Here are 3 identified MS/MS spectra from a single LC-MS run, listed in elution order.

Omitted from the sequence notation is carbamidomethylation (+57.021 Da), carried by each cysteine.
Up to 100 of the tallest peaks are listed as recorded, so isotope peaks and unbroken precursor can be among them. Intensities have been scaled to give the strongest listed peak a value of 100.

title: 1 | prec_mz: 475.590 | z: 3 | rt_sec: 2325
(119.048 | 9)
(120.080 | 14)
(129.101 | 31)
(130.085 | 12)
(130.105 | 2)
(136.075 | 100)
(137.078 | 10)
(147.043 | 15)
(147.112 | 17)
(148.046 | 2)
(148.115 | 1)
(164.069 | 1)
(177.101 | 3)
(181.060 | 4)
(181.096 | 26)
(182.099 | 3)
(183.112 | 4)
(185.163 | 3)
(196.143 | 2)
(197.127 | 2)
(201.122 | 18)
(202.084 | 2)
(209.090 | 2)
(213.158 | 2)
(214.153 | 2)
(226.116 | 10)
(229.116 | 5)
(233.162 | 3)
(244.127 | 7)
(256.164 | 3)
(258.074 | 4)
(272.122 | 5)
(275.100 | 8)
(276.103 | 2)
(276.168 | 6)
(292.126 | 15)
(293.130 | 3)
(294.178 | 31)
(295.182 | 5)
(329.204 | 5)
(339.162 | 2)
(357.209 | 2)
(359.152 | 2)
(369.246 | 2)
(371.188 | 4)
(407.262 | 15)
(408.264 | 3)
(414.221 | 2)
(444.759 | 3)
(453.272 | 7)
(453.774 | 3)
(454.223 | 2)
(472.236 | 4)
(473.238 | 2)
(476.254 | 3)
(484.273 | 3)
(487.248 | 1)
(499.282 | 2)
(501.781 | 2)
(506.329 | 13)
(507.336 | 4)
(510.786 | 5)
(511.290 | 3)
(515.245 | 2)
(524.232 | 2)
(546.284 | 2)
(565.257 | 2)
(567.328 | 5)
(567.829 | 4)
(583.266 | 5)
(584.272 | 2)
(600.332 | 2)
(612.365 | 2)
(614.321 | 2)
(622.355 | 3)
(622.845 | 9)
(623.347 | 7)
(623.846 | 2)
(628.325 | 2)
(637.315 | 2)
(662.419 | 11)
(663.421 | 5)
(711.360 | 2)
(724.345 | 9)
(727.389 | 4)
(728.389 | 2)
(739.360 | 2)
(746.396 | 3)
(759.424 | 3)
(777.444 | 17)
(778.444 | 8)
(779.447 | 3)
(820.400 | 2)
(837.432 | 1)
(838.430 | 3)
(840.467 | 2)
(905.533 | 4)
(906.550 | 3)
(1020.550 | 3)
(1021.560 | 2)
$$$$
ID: YQLDKDGVVLFK, 90%
Modified residues: none
Fragment assignments: 147.11 (y1) | 294.18 (y2) | 407.26 (y3) | 506.33 (y4) | 662.42 (y6) | 777.44 (y7) | 905.53 (y8) | 453.27 (y8++) | 510.79 (y9++) | 567.33 (y10++) | 292.13 (b2) | 129.10 (y1-H2O) | 130.09 (y1-NH3) | 276.17 (y2-H2O) | 444.76 (y8-NH3++) | 501.78 (y9-H2O++) | 622.36 (y11-H2O++) | 622.85 (y11-NH3++) | 275.10 (b2-NH3) | 185.16 (int. VL-CO) | 201.12 (int. LD-CO) | 213.16 (int. VL) | 229.12 (int. LD) | 244.13 (int. DK) | 256.16 (int. GVV) | 272.12 (int. DGV) | 357.21 (int. LDK) | 359.15 (int. DKD) | 369.25 (int. GVVL) | 371.19 (int. DGVV) | 472.24 (int. LDKD) | 120.08 (imm F) | 136.08 (imm Y) | 130.11 (y1-H2O 13C) | 137.08 (imm Y 13C) | 148.12 (y1 13C) | 276.10 (b2-NH3 13C) | 293.13 (b2 13C) | 295.18 (y2 13C) | 408.26 (y3 13C) | 453.77 (y8++ 13C) | 473.24 (int. LDKD 13C) | 507.34 (y4 13C) | 511.29 (y9++ 13C) | 567.83 (y10++ 13C) | 623.35 (y11-NH3++ 13C) | 623.85 (y11-NH3++ 13C2) | 663.42 (y6 13C) | 778.44 (y7 13C) | 779.45 (y7 13C2)

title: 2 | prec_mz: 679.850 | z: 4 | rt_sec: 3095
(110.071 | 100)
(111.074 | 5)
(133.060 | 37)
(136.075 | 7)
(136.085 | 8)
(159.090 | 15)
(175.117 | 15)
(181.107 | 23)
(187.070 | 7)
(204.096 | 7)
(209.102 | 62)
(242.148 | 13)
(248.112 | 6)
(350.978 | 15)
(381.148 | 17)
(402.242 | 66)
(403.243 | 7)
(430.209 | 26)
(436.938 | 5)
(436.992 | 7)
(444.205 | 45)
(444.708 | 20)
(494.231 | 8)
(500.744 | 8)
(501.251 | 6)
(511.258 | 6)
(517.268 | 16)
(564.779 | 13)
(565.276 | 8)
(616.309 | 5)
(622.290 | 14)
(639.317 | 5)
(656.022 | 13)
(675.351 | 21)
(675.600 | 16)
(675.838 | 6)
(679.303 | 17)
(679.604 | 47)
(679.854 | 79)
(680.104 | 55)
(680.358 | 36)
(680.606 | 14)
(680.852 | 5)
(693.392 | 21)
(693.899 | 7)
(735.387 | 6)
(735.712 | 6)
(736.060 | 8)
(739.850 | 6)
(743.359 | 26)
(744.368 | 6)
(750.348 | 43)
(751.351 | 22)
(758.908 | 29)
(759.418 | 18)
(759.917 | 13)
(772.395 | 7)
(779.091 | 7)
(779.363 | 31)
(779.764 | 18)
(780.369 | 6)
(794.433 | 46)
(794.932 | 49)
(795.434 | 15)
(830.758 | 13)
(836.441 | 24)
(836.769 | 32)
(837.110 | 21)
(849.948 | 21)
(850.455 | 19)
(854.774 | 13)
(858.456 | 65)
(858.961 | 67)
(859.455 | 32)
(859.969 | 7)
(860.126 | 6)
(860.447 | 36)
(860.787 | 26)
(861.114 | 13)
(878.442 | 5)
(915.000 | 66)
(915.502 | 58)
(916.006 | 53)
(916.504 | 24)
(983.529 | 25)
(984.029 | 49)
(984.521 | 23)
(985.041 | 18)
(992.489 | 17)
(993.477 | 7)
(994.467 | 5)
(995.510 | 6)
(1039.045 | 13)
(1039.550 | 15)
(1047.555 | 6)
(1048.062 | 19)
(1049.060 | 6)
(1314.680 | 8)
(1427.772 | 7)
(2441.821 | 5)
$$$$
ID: HAGDLQQHLQAMFILLRPEDNIR as its M+1 isotope, 90%
Modified residues: none
Fragment assignments: 175.12 (y1) | 402.24 (y3) | 517.27 (y4) | 743.36 (y6) | 693.39 (y11++) | 758.91 (y12++) | 794.43 (y13++) | 858.46 (y14++) | 915.00 (y15++) | 983.53 (y16++) | 656.02 (y16+++) | 1047.56 (y17++) | 779.09 (y19+++) | 836.44 (y21+++) | 860.13 (y22+++) | 209.10 (b2) | 381.15 (b4) | 494.23 (b5) | 622.29 (b6) | 750.35 (b7) | 444.21 (b8++) | 500.74 (b9++) | 564.78 (b10++) | 995.51 (y8-NH3) | 849.95 (y14-NH3++) | 1039.05 (y17-NH3++) | 248.11 (b3-H2O) | 181.11 (a2) | 675.35 (precursor-NH3++++) | 679.60 (precursor++++) | 242.15 (int. LQ) | 110.07 (imm H) | 111.07 (imm H 13C) | 403.24 (y3 13C) | 444.71 (b8++ 13C) | 565.28 (b10++ 13C) | 675.60 (precursor-NH3++++ 13C) | 679.85 (precursor++++ 13C) | 680.10 (precursor++++ 13C2) | 680.36 (precursor++++ 13C3) | 693.90 (y11++ 13C) | 744.37 (y6 13C) | 751.35 (b7 13C) | 794.93 (y13++ 13C) | 795.43 (y13++ 13C2) | 836.77 (y21+++ 13C) | 837.11 (y21+++ 13C2) | 850.46 (y14-NH3++ 13C) | 858.96 (y14++ 13C) | 859.46 (y14++ 13C2) | 915.50 (y15++ 13C) | 916.01 (y15++ 13C2) | 916.50 (y15++ 13C3) | 984.03 (y16++ 13C) | 1039.55 (y17-NH3++ 13C) | 1048.06 (y17++ 13C)

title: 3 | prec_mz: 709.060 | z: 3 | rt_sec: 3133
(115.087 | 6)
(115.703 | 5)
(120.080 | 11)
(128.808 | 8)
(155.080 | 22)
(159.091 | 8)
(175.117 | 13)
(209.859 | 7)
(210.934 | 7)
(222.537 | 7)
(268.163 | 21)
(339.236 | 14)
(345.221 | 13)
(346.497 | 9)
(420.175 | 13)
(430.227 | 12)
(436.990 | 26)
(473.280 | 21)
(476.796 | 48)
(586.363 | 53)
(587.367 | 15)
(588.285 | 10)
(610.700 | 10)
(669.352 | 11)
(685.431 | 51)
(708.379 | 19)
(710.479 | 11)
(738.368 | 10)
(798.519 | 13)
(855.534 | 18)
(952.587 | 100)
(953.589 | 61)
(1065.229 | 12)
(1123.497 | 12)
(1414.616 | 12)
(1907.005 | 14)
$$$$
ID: LALQQDLTSMAPGLVIQAVR as its M+1 isotope, 90%
Modified residues: none
Fragment assignments: 175.12 (y1) | 345.22 (y3) | 473.28 (y4) | 586.36 (y5) | 685.43 (y6) | 798.52 (y7) | 855.53 (y8) | 952.59 (y9) | 476.80 (y9++) | 669.35 (b6) | 155.08 (int. PG) | 268.16 (int. PGL) | 587.37 (y5 13C) | 953.59 (y9 13C)

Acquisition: organism=Homo sapiens. Digestion was done with trypsin. Dissociation method: HCD.